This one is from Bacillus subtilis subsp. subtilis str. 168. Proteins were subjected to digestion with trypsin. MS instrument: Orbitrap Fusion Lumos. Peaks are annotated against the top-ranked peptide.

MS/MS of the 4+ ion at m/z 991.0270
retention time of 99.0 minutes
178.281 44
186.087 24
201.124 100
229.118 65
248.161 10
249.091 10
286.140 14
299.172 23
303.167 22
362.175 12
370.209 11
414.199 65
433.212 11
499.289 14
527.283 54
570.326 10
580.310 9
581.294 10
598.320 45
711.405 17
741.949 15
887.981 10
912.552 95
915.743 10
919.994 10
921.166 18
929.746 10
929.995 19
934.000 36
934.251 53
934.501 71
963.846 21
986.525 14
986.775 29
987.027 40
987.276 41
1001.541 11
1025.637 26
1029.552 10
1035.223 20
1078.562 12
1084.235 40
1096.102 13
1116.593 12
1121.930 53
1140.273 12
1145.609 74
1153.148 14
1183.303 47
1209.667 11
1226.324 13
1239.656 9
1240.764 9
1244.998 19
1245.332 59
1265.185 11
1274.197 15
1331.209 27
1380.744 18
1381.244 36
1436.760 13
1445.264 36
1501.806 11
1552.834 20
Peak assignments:
y2	248.16
y8	912.55
y9	1025.64
y11	1240.76
y13²⁺	741.95
y19²⁺	1096.10
y21²⁺	1209.67
y23²⁺	1331.21
y24²⁺	1380.74
y25²⁺	1445.26
y25³⁺	963.85
y26²⁺	1501.81
y26³⁺	1001.54
y27³⁺	1035.22
y28³⁺	1084.24
y29³⁺	1121.93
y30³⁺	1145.61
y31³⁺	1183.30
y33³⁺	1245.00
y33⁴⁺	934.00
b2	229.12
b3	286.14
b4	414.20
b5	527.28
b6	598.32
b7	711.41
y22-NH3²⁺	1265.19
y25-NH3²⁺	1436.76
b6-H2O	580.31
b6-NH3	581.29
a2	201.12
a5	499.29
a6	570.33
precursor-H2O⁴⁺	986.53
precursor-NH3⁴⁺	986.78
internal-GQ	186.09
internal-M[Oxidation]T	249.09
internal-IGQ	299.17
internal-LM[Oxidation]T	362.18
internal-GQLA	370.21
internal-ALM[Oxidation]T	433.21
y33⁴⁺ isotope	934.25
y33⁴⁺ 2nd isotope	934.50
precursor-NH3⁴⁺ isotope	987.03
precursor-NH3⁴⁺ 2nd isotope	987.28
y33³⁺ isotope	1245.33
y24²⁺ isotope	1381.24
Call: DIGQLALM[Oxidation]TIEVDQNIDDHILDELSKLPNIIQVTK
Confidence: high, 99%
Molecular formula: C173H290N44O59S
Share of listed intensity explained: 85%
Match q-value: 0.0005
Protein: Probable L-serine dehydratase, beta chain (sdaAB, O34635)
Taxon: Bacillus subtilis
Neutral mass: 3960.079 Da
Order not shown by the fragments: D1-I2, D13-Q14, N15-I16, D17-D22, E23-L24, S25-K26, P28-V33, T34-K35